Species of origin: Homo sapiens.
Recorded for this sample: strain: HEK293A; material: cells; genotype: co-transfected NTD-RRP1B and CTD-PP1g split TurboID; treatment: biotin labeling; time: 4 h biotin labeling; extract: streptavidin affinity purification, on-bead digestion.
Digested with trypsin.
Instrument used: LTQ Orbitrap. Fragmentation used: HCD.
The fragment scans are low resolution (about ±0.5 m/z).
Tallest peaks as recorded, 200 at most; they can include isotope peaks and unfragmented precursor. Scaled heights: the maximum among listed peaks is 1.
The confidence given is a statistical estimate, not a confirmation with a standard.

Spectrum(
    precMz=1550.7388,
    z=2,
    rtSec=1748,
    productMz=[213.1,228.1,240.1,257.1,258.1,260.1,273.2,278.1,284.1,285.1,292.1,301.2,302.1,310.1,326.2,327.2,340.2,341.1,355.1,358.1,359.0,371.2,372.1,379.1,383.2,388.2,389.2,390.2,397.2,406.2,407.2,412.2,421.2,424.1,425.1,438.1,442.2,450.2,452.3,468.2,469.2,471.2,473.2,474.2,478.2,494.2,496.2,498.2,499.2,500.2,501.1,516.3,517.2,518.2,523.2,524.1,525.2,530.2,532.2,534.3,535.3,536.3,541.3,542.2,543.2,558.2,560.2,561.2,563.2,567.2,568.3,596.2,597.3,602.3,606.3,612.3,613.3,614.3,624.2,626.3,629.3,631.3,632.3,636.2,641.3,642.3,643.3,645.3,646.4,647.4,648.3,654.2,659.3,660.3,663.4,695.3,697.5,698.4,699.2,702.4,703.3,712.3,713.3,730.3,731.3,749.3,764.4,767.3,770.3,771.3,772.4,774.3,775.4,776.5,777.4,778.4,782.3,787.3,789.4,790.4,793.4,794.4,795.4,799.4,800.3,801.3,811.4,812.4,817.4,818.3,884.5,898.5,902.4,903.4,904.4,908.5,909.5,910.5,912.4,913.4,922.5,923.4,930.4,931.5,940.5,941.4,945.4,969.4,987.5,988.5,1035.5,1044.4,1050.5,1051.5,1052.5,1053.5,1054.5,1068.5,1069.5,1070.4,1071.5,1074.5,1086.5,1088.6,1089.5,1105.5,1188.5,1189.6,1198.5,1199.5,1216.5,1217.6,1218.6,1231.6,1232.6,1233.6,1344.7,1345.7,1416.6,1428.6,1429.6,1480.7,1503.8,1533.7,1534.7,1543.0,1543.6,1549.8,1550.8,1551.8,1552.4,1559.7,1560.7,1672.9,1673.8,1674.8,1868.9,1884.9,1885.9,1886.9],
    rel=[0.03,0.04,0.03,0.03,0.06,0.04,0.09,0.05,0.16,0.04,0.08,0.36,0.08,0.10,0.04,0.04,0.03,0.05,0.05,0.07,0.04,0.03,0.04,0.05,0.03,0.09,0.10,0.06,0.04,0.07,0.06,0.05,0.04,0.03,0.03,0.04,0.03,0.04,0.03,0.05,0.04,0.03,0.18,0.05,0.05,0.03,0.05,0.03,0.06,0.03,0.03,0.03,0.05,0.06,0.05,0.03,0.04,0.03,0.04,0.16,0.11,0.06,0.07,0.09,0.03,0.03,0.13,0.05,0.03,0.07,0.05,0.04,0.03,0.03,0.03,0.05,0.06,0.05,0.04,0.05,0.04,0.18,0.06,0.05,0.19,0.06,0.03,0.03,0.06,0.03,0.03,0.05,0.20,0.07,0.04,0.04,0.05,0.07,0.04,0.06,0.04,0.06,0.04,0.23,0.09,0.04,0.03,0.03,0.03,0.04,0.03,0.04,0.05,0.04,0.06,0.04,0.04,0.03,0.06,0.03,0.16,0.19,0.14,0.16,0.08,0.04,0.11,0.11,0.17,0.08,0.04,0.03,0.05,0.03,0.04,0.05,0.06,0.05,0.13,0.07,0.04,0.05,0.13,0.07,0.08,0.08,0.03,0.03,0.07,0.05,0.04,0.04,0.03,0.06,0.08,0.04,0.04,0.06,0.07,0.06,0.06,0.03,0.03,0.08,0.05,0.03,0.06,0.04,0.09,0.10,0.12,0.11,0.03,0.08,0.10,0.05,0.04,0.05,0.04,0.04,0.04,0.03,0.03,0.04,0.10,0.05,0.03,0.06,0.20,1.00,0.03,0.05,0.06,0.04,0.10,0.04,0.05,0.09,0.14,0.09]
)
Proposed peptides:
  YHGDSVASLGTQPDLGSALYQENYKQMK - 99%
Modifications: none
Formula: C135H206N36O46S
Precursor error: +0.7 ppm
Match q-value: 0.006
Taxon: Homo sapiens
Observed mass: 3099.463 Da
Cleavage: one end was not made by the enzyme
Order not fixed by the main ion series: Y1-H2, P13-D14, G16-A18, M27-K28
Marked peaks:
  278.1 y2
  406.2 y3
  534.3 y4
  697.5 y5
  811.4 y6
  940.5 y7
  1068.5 y8
  1231.6 y9
  1344.7 y10
  1559.7 y13
  1672.9 y14
  1884.9 y16
  301.2 b2
  358.1 b3
  473.2 b4
  560.2 b5
  659.3 b6
  730.3 b7
  817.4 b8
  930.4 b9
  987.5 b10
  1088.6 b11
  1216.5 b12
  1428.6 b14
  388.2 y3-H2O
  389.2 y3-NH3
  793.4 y6-H2O
  794.4 y6-NH3
  922.5 y7-H2O
  923.4 y7-NH3
  1050.5 y8-H2O
  340.2 b3-H2O
  542.2 b5-H2O
  641.3 b6-H2O
  712.3 b7-H2O
  799.4 b8-H2O
  912.4 b9-H2O
  969.4 b10-H2O
  1198.5 b12-H2O
  1199.5 b12-NH3
  273.2 a2
  631.3 a6
  702.4 a7
  789.4 a8
  902.4 a9
  1188.5 a12
  474.2 b4 M+1
  543.2 b5-H2O M+1
  561.2 b5 M+1
  642.3 b6-H2O M+1
  660.3 b6 M+1
  731.3 b7 M+1
  800.3 b8-H2O M+1
  818.3 b8 M+1
  913.4 b9-H2O M+1
  931.5 b9 M+1
  988.5 b10 M+1
  1089.5 b11 M+1
  1345.7 y10 M+1
  1560.7 y13 M+1